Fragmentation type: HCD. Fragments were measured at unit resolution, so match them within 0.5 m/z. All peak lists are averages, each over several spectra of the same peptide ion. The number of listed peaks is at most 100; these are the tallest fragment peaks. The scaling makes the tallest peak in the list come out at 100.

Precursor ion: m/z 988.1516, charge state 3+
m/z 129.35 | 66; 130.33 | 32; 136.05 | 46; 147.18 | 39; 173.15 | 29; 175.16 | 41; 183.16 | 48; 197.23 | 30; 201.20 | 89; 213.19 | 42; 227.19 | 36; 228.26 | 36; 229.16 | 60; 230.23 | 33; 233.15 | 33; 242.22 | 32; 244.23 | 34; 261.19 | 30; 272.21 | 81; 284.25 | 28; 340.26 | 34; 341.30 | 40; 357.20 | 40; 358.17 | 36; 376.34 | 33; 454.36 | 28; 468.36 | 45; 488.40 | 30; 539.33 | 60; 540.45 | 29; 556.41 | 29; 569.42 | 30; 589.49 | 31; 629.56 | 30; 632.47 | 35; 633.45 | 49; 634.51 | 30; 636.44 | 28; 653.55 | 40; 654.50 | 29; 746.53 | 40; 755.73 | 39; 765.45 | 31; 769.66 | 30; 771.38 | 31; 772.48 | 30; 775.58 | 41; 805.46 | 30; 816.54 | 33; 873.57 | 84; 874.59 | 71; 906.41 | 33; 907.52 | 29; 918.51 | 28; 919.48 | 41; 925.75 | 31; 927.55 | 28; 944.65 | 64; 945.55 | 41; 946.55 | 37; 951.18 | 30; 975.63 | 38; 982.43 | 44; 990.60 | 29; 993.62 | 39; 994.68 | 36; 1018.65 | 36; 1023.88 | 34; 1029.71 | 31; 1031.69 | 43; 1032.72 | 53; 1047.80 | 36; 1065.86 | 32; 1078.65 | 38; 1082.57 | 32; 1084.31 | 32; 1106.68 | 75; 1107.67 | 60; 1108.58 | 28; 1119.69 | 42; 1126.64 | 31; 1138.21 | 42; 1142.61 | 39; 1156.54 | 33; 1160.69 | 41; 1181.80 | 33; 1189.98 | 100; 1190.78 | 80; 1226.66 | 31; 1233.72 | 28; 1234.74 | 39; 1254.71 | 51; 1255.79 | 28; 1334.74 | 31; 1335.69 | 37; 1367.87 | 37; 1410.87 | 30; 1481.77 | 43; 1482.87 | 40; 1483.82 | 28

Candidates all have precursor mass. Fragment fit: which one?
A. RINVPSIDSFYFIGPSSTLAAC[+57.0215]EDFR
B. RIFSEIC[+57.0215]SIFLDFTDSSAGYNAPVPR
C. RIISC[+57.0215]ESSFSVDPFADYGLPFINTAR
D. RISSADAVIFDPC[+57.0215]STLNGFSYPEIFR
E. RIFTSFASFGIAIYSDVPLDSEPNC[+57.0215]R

B.

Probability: 0.99
Labelled peaks: {"136.05": "immonium Y", "175.16": "y1", "242.22": "a2", "272.21": "y2", "468.36": "y4", "488.40": "b8-H2O++", "539.33": "y5", "633.45": "b5", "636.44": "y6-NH3", "653.55": "y6", "746.53": "b6", "816.54": "y7", "873.57": "y8", "927.55": "y9-NH3", "944.65": "y9", "945.55": "y9 M+1", "982.43": "precursor-H2O+++", "993.62": "b8", "1031.69": "y10", "1106.68": "b9", "1107.67": "b9 M+1", "1233.72": "y12", "1334.74": "y13", "1481.77": "y14 or b12"}